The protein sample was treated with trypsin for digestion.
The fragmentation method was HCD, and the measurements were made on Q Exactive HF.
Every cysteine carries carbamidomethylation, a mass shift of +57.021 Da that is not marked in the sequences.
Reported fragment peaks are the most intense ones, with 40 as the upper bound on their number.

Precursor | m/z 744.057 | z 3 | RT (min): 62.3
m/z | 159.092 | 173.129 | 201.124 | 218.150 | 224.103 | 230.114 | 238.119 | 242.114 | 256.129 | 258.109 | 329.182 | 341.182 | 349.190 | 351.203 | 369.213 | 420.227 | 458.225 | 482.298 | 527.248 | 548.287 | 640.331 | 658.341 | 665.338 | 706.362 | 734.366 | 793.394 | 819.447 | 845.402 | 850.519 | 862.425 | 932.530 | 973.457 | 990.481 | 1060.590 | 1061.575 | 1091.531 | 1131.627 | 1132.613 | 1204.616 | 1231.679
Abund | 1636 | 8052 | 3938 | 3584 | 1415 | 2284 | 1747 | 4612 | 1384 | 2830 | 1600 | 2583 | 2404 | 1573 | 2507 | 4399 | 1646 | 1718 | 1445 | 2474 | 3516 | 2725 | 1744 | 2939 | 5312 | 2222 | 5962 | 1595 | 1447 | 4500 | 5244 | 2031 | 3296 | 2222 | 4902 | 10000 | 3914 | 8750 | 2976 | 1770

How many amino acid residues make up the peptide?
It contains 20 residues.

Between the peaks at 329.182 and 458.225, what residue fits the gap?
That is a gap of 129.043, so it matches glutamate (E) (residue mass 129.043).

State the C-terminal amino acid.
Lysine [K].

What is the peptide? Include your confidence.
#1 SLQESLPASLITQQWQAMAK | 0.99

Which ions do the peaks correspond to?
* 159.092 = imm W
* 173.129 = a2
* 201.124 = b2
* 218.150 = y2
* 230.114 = int(TQ)
* 238.119 = int(PAS-H2O)
* 256.129 = int(PAS)
* 258.109 = int(QE)
* 329.182 = b3
* 349.190 = y3
* 369.213 = int(SLPA)
* 420.227 = y4
* 458.225 = b4
* 482.298 = int(PASLI)
* 527.248 = b5-H2O
* 548.287 = y5
* 640.331 = b6-H2O
* 658.341 = b6
* 734.366 = y6
* 845.402 = y7-NH3
* 862.425 = y7
* 973.457 = y8-NH3
* 990.481 = y8
* 1091.531 = y9
* 1204.616 = y10

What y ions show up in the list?
y2, y3, y4, y5, y6, y7, y8, y9 and y10.